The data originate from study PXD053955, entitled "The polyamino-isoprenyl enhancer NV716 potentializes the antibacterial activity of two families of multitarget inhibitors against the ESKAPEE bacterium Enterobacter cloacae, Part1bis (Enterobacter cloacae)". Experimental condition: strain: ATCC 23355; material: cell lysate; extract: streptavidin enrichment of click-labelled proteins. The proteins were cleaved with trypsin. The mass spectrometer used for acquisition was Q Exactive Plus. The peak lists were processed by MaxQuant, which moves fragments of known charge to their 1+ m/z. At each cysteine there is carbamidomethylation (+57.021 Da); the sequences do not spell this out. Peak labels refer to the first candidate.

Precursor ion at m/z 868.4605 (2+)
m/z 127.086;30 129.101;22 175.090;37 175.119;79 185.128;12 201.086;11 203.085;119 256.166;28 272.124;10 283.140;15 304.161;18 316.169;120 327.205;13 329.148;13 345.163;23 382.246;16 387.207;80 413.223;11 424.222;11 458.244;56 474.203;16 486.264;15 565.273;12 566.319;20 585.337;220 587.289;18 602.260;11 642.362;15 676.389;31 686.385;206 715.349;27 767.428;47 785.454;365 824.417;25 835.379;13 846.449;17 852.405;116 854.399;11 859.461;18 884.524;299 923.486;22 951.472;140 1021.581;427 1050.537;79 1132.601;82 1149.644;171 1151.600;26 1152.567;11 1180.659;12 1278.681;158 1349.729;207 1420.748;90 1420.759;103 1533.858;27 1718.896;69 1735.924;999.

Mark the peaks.
175.090,a2
175.119,y1
185.128,int LA
201.086,int AE
203.085,b2
256.166,int LAA
272.124,int AAE
304.161,y2
316.169,b3
329.148,int AEQ
387.207,b4
458.244,b5
566.319,y10-H2O²⁺
585.337,y5
587.289,b6
686.385,y6
715.349,b7
767.428,y14²⁺
785.454,y7
835.379,b8-NH3
852.405,b8
859.461,prec-H2O²⁺
884.524,y8
951.472,b9
1021.581,y9
1050.537,b10
1132.601,y10-NH3
1149.644,y10
1151.600,b11
1278.681,y11
1349.729,y12
1420.759,y13
1533.858,y14
1735.924,prec

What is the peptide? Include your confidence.
AMLAAEQHVVTPALER, very strong, 99%

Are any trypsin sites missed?
Zero.

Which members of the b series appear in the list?
b2, b3, b4, b5, b6, b7, b8, b9, b10 and b11.

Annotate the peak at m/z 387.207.
The peak at m/z 387.207 is assigned to b4, which represents the first 4 residues (AMLA), charge 1+.